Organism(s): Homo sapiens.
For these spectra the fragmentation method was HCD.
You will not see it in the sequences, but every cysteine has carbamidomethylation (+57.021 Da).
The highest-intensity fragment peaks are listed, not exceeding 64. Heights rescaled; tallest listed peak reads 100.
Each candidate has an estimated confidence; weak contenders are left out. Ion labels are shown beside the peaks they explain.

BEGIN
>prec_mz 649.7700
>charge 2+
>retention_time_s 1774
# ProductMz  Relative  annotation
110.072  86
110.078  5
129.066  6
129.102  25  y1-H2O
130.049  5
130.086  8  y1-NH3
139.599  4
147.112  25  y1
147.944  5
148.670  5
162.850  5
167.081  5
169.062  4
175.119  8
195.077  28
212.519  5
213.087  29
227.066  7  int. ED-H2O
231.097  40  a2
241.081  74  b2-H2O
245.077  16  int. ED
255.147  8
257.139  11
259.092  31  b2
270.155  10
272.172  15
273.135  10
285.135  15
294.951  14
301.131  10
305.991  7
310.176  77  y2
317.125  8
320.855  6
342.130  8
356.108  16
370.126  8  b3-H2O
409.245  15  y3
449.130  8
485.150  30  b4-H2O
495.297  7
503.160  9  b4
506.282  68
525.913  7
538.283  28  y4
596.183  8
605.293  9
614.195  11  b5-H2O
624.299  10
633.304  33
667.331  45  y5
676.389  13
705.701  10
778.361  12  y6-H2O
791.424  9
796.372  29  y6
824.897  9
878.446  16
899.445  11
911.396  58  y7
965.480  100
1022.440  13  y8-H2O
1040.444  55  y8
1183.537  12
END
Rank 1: EEEDEEEVYK - very strong, 99%
PTMs: none | Calculated mass: 1297.5198 Da | Explained intensity: 48% | Protein match: E3 ubiquitin-protein ligase UBR4 (UBR4, Q5T4S7) | Position in protein: 4465-4474 | Protein's organism: Homo sapiens